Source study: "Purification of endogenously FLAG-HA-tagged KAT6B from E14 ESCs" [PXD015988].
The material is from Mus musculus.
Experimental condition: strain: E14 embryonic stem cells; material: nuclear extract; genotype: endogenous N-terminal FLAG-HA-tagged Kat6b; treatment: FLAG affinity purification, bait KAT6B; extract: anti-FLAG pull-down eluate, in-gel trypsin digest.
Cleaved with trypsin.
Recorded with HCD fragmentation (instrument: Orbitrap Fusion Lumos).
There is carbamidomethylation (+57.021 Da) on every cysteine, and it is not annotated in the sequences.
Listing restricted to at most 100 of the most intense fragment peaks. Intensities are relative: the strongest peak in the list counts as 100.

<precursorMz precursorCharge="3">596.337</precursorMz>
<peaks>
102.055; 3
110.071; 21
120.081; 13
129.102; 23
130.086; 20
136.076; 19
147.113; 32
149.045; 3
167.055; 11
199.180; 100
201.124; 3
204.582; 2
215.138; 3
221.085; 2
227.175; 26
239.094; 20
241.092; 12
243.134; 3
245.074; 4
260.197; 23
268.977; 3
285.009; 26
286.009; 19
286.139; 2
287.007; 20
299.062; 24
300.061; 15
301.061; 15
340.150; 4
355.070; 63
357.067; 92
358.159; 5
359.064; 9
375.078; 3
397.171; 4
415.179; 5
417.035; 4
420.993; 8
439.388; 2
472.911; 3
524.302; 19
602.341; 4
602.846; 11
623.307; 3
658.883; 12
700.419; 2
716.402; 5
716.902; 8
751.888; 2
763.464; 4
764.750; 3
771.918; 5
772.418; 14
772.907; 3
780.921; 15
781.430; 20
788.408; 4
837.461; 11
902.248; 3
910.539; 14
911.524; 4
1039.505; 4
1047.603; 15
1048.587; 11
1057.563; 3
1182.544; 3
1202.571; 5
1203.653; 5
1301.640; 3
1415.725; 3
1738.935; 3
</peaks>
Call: IIEDLGVHFLQYVLK 90%
Modifications: none
Chemical formula: C86H135N19O22
Cleavages seen: 10 of 14
Protein: Small subunit processome component 20 homolog (Utp20, Q5XG71)
Protein's organism: Mus musculus
Stretches of unproven order: G6-V7, L10-V13
Fragment matches: 102.055 = immonium E, 110.071 = immonium H, 120.081 = immonium F, 129.102 = y1-H2O, 130.086 = y1-NH3, 136.076 = immonium Y, 147.113 = y1, 199.180 = a2, 215.138 = IE-CO internal, 227.175 = b2, 243.134 = IE internal, 245.074 = ED internal, 260.197 = y2, 286.139 = DLG internal, 340.150 = IED-H2O internal, 358.159 = IED internal, 415.179 = EDLG internal, 524.302 = y8^2+, 602.341 = y10^2+, 658.883 = y11^2+, 716.402 = y12^2+, 716.902 = y12^2+ M+1, 763.464 = y6, 771.918 = y13-H2O^2+, 772.418 = y13-NH3^2+, 780.921 = y13^2+, 837.461 = y14^2+, 910.539 = y7, 1047.603 = y8